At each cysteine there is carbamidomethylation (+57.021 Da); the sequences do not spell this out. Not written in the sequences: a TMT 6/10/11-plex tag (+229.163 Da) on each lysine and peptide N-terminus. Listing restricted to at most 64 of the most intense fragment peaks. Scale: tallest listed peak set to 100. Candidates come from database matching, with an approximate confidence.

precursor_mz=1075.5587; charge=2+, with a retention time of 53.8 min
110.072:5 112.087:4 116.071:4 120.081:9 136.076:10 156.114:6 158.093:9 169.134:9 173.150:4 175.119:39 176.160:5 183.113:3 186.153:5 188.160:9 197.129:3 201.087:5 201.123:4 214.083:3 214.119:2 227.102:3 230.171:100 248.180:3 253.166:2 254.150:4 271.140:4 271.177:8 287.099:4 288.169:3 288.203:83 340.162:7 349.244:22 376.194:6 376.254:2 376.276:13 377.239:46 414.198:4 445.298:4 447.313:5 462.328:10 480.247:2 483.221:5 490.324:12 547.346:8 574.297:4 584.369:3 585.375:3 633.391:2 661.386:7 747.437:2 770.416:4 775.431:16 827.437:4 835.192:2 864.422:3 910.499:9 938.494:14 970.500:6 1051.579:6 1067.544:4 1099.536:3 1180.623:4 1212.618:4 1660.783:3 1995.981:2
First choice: FLGNNYLEE[+14.0157]GPVGNDIR 90%
PTMs: methylation on E9; Calculated mass: 2149.1007 Da; Mass error: +1.0 ppm; Share of listed intensity explained: 80%; Protein's organism: Mus musculus
Marked peaks:
112.087  immonium R-17
120.081  immonium F
136.076  immonium Y
158.093  y1-17
169.134  PV-28 internal
175.119  y1
197.129  PV internal
201.087  E[+14.0157]G internal
230.171  intact tag
254.150  GPV internal
271.140  VGN internal
271.177  y2-17
287.099  GND internal
288.203  y2
349.244  a1
377.239  b1
462.328  a2
483.221  PVGND internal
490.324  b2
547.346  b3
574.297  y5
633.391  a4
661.386  b4
747.437  a5
770.416  y7
775.431  b5
827.437  y8
910.499  a6
938.494  b6
970.500  y9
1051.579  b7
1099.536  y10
1180.623  b8
1212.618  y11
1660.783  y15

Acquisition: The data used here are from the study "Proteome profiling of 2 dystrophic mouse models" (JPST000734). Species of origin: Mus musculus. Experimental condition: strain: C57BL/6 background; material: tibialis anterior muscle; health: mixed: healthy and Duchenne muscular dystrophy models; multiplexed genotypes: wild type, mdx, mdx52 (3 mice each); fraction: IEF fraction 36. Protease used: trypsin. Measured on Q Exactive (HCD).